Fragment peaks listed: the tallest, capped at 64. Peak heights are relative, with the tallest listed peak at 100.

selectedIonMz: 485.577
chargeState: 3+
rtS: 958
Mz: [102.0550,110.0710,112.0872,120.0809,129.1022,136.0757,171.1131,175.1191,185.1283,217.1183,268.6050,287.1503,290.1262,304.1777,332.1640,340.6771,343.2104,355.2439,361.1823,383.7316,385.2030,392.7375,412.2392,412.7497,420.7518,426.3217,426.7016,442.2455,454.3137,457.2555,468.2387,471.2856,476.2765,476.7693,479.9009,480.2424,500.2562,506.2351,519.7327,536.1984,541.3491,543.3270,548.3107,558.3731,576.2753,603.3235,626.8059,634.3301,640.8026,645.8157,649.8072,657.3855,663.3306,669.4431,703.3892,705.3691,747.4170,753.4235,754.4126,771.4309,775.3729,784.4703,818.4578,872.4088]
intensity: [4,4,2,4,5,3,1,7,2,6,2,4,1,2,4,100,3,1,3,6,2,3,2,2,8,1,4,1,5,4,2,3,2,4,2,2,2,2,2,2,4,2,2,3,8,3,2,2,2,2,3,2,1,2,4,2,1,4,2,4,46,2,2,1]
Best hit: FRLGEGDYRGER
Conf.: high, 99%
Close rivals: n/a
Modified residues: none; Chemical formula: C62H95N21O20; Calculated monoisotopic mass: 1453.7062 Da; Intensity explained: 63%; Cleavages seen: 6 of 11; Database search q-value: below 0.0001; Protein: Methionine synthase (Amuc_1961, B2UNQ8); Residues: 35-46; Protein's organism: Akkermansia muciniphila; Neutral mass: 1453.709 Da; Residues whose order the peaks leave open: F1-R2, G4-E5, G6-D7, Y8-R9, G10-E11
Peaks accounted for: {"imm E": 102.0550, "imm R-17": 112.0872, "imm F": 120.0809, "imm Y": 136.0757, "internal-LG": 171.1131, "y1": 175.1191, "b2-17": 287.1503, "b2": 304.1777, "y5-17(2+)": 332.1640, "y5(2+)": 340.6771, "y3": 361.1823, "y7(2+)": 426.7016, "b4-17": 457.2555, "p-17(3+)": 479.9009, "y4-17": 500.2562, "internal-YRGE": 506.2351, "y9(2+)": 519.7327, "b5": 603.3235, "b11(2+)": 640.8026, "y11-17(2+)": 645.8157, "b7": 775.3729}

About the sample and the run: Sample species: Akkermansia muciniphila ATCC BAA-835. The sample: strain: MucT (ATCC BAA-835); material: cells; medium: basal medium; treatment: vehicle control; time: 12 h. The peptides result from digestion with trypsin. Recorded with HCD fragmentation (instrument: Orbitrap Exploris 480).